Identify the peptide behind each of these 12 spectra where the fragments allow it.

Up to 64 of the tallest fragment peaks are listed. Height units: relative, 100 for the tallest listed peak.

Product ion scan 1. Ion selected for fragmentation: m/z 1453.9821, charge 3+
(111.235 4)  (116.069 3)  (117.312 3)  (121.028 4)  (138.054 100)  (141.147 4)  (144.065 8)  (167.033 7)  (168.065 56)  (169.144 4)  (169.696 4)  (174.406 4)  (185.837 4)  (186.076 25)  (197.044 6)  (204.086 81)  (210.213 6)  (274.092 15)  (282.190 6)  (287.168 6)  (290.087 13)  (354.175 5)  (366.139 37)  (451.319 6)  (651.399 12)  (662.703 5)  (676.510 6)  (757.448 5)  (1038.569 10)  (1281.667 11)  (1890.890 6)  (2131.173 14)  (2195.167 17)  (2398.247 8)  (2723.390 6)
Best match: none found

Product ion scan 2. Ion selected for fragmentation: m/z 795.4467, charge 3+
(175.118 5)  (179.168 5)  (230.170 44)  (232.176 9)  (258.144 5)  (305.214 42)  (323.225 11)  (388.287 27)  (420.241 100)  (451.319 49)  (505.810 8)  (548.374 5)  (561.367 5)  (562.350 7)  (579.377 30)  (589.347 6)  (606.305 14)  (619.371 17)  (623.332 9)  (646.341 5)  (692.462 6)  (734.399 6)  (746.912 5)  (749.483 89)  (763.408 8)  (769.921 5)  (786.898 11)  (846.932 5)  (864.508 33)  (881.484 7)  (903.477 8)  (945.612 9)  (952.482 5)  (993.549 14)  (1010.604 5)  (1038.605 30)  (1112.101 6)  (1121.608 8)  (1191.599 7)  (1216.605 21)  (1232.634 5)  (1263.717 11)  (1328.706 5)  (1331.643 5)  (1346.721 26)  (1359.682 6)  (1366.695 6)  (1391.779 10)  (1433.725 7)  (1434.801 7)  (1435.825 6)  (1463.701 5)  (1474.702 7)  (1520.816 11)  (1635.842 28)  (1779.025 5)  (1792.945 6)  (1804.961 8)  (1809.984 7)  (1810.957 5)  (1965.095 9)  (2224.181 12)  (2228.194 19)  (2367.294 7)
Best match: no confident match

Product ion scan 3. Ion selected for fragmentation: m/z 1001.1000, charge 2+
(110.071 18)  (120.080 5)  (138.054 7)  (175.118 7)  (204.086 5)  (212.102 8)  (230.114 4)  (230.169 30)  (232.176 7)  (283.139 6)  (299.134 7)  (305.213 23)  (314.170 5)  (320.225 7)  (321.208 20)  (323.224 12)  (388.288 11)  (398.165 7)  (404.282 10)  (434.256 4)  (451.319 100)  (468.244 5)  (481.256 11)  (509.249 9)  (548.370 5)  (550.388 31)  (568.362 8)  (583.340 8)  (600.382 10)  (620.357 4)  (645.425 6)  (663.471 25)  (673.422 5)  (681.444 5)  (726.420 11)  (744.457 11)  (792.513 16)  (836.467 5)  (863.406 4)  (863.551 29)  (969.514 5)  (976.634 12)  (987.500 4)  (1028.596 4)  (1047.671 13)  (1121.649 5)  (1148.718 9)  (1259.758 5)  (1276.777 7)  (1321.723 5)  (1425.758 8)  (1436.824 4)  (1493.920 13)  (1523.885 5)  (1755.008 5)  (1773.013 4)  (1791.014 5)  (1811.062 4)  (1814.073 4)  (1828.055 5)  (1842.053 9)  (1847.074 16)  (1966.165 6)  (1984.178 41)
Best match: no reliable match

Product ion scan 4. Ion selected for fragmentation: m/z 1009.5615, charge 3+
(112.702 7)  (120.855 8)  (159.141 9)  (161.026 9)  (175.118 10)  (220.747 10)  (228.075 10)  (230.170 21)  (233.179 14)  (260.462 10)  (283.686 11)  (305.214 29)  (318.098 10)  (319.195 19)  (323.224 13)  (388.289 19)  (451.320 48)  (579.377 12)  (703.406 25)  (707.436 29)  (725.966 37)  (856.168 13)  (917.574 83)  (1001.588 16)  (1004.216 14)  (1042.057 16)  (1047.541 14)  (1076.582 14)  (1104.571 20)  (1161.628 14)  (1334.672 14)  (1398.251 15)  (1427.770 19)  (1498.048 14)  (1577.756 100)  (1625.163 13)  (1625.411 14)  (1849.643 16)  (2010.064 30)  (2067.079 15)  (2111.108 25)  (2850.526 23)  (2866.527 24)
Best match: no confident match

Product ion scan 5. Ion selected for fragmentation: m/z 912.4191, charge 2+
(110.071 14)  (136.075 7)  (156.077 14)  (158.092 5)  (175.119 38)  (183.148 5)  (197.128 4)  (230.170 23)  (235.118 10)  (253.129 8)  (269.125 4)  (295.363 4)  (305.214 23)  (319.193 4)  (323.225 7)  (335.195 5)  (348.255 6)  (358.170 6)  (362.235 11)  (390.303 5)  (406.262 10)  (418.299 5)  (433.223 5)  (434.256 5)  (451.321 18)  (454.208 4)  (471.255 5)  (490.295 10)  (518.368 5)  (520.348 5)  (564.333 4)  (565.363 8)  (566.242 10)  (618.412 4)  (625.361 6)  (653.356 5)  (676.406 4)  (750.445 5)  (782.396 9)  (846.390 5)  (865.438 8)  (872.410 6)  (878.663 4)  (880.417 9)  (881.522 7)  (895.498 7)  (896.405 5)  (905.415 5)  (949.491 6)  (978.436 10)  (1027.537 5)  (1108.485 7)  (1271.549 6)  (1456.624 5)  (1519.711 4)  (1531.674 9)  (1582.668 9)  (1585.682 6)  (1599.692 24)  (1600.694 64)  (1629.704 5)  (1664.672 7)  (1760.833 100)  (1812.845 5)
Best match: [+304.2071]-GQYEM[+15.9949]LSEC[+45.9877]LER
Probability: 70%
Identified fragments:
(110.071 14)(none)  (136.075 7)(imm. Y)  (156.077 14)(none)  (158.092 5)(y1-NH3)  (175.119 38)(y1)  (183.148 5)(none)  (197.128 4)(none)  (230.170 23)(none)  (235.118 10)(none)  (253.129 8)(none)  (269.125 4)(none)  (295.363 4)(none)  (305.214 23)(intact tag)  (319.193 4)(none)  (323.225 7)(none)  (335.195 5)(none)  (348.255 6)(none)  (358.170 6)(none)  (362.235 11)(b1)  (390.303 5)(none)  (406.262 10)(none)  (418.299 5)(none)  (433.223 5)(none)  (434.256 5)(none)  (451.321 18)(none)  (454.208 4)(none)  (471.255 5)(none)  (490.295 10)(b2)  (518.368 5)(none)  (520.348 5)(none)  (564.333 4)(none)  (565.363 8)(none)  (566.242 10)(y4)  (618.412 4)(none)  (625.361 6)(a3)  (653.356 5)(b3)  (676.406 4)(none)  (750.445 5)(none)  (782.396 9)(b4)  (846.390 5)(none)  (865.438 8)(b5-CH4SO)  (872.410 6)(none)  (878.663 4)(none)  (880.417 9)(precursor-CH4SO²⁺)  (881.522 7)(none)  (895.498 7)(none)  (896.405 5)(none)  (905.415 5)(none)  (949.491 6)(none)  (978.436 10)(y8-CH4SO)  (1027.537 5)(none)  (1108.485 7)(none)  (1271.549 6)(none)  (1456.624 5)(none)  (1519.711 4)(none)  (1531.674 9)(none)  (1582.668 9)(none)  (1585.682 6)(none)  (1599.692 24)(none)  (1600.694 64)(none)  (1629.704 5)(none)  (1664.672 7)(none)  (1760.833 100)(none)  (1812.845 5)(none)

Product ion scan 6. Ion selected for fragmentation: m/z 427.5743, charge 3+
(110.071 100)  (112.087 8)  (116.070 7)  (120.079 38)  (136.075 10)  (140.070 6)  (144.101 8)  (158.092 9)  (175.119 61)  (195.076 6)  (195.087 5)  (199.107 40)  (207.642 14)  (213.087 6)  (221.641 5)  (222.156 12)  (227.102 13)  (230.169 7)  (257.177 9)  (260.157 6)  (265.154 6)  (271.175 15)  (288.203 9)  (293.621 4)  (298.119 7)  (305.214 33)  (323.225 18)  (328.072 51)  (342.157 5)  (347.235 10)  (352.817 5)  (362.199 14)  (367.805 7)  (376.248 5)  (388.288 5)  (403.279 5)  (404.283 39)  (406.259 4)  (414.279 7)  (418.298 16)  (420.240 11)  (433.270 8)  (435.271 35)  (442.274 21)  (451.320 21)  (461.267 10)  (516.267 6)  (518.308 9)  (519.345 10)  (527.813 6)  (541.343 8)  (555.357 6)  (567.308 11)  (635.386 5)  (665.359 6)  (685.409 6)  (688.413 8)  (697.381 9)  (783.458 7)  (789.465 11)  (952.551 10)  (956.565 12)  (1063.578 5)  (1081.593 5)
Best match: none found

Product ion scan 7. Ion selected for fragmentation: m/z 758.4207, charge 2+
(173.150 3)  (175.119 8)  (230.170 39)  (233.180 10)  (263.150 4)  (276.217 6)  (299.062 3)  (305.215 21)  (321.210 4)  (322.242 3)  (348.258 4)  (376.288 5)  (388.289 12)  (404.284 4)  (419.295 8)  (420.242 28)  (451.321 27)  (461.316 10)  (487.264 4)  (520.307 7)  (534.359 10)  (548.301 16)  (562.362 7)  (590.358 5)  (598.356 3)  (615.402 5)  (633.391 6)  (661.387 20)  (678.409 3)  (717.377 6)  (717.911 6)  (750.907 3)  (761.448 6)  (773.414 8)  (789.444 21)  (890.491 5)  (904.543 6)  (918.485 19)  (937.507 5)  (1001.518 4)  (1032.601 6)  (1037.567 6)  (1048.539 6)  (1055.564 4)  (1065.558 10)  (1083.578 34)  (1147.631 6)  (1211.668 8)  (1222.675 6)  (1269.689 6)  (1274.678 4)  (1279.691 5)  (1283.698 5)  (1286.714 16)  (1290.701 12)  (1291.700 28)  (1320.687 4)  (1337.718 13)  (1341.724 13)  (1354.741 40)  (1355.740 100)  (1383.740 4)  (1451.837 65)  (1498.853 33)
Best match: [+304.2071]-DQLQEM[+15.9949]K[+304.2071]
Probability: 85%
Elemental formula: C52[13C]14H112N12[15N]4O21S; Calculated mass: 1514.8260 Da; Error: +0.6 ppm; Share of listed intensity explained: 25%; Bond coverage: 6 of 6
Identified fragments:
(173.150 3)(none)  (175.119 8)(none)  (230.170 39)(none)  (233.180 10)(none)  (263.150 4)(none)  (276.217 6)(none)  (299.062 3)(none)  (305.215 21)(intact tag)  (321.210 4)(none)  (322.242 3)(none)  (348.258 4)(none)  (376.288 5)(none)  (388.289 12)(none)  (404.284 4)(none)  (419.295 8)(none)  (420.242 28)(b1)  (451.321 27)(y1)  (461.316 10)(none)  (487.264 4)(none)  (520.307 7)(a2)  (534.359 10)(y2-CH4SO)  (548.301 16)(b2)  (562.362 7)(none)  (590.358 5)(none)  (598.356 3)(y2)  (615.402 5)(none)  (633.391 6)(a3)  (661.387 20)(b3)  (678.409 3)(none)  (717.377 6)(none)  (717.911 6)(none)  (750.907 3)(none)  (761.448 6)(a4)  (773.414 8)(none)  (789.444 21)(b4)  (890.491 5)(a5)  (904.543 6)(y5-CH4SO)  (918.485 19)(b5)  (937.507 5)(none)  (1001.518 4)(b6-CH4SO)  (1032.601 6)(y6-CH4SO)  (1037.567 6)(none)  (1048.539 6)(none)  (1055.564 4)(none)  (1065.558 10)(none)  (1083.578 34)(none)  (1147.631 6)(none)  (1211.668 8)(none)  (1222.675 6)(none)  (1269.689 6)(none)  (1274.678 4)(none)  (1279.691 5)(none)  (1283.698 5)(none)  (1286.714 16)(none)  (1290.701 12)(none)  (1291.700 28)(none)  (1320.687 4)(none)  (1337.718 13)(none)  (1341.724 13)(none)  (1354.741 40)(none)  (1355.740 100)(none)  (1383.740 4)(none)  (1451.837 65)(none)  (1498.853 33)(none)

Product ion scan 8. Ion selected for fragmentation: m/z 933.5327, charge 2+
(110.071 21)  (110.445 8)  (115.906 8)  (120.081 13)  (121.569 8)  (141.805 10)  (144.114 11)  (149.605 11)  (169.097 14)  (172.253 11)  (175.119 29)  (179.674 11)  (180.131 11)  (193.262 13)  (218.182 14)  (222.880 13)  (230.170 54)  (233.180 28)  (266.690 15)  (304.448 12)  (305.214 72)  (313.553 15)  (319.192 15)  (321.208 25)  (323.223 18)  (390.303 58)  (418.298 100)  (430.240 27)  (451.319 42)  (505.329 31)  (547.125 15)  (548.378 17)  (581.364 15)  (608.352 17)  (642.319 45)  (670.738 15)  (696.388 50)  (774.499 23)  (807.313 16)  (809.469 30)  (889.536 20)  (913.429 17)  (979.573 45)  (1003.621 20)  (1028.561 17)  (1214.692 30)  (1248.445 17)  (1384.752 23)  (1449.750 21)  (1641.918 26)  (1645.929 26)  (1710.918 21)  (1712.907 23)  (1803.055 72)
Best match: unidentified

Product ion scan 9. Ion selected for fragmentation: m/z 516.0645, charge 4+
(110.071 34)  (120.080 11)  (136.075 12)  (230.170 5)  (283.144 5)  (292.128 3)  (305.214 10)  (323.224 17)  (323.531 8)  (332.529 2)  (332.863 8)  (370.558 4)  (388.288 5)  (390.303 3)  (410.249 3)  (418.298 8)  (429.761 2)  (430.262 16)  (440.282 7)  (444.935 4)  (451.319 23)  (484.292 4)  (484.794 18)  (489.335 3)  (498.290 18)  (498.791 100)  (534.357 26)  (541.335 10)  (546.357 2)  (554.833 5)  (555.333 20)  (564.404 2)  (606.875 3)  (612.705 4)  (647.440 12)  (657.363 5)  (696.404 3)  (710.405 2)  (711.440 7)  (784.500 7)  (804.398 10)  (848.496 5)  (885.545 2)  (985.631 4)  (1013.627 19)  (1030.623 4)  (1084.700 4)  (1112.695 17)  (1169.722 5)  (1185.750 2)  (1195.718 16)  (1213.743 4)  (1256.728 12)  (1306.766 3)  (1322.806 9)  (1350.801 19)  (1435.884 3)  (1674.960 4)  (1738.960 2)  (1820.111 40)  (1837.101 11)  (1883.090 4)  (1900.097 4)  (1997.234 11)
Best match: no confident match

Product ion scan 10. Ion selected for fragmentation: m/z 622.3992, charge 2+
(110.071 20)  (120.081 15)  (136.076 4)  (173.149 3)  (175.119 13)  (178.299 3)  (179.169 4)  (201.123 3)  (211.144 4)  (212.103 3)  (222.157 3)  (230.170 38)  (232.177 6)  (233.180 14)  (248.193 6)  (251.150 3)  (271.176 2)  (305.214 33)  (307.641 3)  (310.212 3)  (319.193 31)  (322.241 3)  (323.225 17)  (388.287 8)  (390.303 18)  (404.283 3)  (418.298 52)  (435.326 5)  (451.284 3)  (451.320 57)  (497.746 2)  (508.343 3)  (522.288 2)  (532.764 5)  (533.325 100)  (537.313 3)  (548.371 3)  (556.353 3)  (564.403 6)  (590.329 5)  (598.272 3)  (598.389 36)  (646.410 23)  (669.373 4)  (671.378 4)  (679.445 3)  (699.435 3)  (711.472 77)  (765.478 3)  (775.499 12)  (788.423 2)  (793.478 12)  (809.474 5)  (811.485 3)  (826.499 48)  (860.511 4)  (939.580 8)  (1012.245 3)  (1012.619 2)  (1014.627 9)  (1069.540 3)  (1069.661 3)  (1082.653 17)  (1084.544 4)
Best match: unidentified

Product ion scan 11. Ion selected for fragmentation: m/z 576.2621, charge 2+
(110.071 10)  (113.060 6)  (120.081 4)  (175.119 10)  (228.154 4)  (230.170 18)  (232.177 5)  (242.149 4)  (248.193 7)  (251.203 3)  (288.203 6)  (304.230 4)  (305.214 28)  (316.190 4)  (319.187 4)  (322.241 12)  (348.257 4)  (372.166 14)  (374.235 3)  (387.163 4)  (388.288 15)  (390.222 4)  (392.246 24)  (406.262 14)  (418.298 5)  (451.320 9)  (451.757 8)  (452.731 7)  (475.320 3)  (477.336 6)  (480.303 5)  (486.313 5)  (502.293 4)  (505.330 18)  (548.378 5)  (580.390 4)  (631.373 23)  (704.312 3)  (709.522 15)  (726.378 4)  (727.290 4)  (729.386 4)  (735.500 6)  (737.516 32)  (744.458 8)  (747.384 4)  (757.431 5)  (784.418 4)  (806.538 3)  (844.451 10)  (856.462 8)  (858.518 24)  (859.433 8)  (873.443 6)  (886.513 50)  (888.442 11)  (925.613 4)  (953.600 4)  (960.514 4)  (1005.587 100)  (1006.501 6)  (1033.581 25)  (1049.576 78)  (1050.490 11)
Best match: unknown

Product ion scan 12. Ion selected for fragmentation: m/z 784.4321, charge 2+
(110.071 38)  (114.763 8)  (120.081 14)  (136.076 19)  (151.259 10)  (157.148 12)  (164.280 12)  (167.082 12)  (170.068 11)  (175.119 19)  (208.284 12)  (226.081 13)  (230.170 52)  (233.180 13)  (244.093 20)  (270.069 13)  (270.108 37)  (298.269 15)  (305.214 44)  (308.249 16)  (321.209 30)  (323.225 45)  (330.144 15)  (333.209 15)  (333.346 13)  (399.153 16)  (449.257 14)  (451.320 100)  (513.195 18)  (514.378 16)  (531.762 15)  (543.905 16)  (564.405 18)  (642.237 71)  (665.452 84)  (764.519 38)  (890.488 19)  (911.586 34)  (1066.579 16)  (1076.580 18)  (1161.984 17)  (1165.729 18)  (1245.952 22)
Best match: no confident match

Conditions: Origin (species): Mus musculus. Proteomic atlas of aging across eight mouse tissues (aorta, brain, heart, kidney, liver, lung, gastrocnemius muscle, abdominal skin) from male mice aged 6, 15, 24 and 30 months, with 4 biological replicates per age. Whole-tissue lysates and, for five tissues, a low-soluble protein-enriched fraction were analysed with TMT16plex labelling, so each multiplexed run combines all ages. Digestion: trypsin. Measurements were performed with Orbitrap Fusion Lumos as the instrument.